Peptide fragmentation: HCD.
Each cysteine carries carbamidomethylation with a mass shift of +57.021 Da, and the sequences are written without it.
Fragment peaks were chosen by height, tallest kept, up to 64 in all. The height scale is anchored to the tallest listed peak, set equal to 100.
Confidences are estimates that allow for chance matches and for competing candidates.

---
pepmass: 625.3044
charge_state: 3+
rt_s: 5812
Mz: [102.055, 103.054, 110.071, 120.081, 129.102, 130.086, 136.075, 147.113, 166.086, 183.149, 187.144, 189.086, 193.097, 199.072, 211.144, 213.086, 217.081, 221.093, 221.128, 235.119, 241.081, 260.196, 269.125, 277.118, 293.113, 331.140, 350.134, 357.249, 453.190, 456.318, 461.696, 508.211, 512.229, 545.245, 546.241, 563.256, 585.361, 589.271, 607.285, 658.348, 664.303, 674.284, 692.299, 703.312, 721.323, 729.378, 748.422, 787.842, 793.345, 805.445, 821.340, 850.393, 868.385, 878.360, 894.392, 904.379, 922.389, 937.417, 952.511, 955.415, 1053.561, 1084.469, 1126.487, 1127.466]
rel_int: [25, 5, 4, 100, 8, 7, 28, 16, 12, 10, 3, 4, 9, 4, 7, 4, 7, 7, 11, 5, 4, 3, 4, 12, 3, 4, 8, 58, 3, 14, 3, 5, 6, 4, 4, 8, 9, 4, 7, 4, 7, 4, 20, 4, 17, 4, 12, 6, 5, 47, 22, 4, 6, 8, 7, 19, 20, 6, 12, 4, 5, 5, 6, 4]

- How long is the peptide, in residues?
  A total of 15 residues.

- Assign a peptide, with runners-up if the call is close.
  ERYNEETFGYEVPIK (0.99)

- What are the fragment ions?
  imm. F 120.08, y3 357.25, y7 805.45, imm. Y 136.08, a1 102.06, b6 821.34, b7 922.39, b5 692.30, b7-H2O 904.38, y1 147.11, y4 456.32, y6 748.42, y8 952.51, internal PI-CO 183.15, y5 585.36, internal GY-CO 193.10, b4 563.26, internal GYE 350.13, y1-H2O 129.10, internal GY 221.09, internal PI 211.14, a5 664.30, a7 894.39, y1-NH3 130.09, b9 1126.49, a6 793.35, y9 1053.56, b2-NH3 269.13, b4-H2O 545.25, b5-H2O 674.28, internal YE 293.11, b7++ 461.70, y2 260.20

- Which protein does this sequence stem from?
  Malectin (MLEC, Q14165), residues 102 to 116.

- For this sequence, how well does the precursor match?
  With a calculated m/z of 625.3037, the error comes to +1.1 ppm.

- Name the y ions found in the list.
  y1, y2, y3, y4, y5, y6, y7, y8 and y9.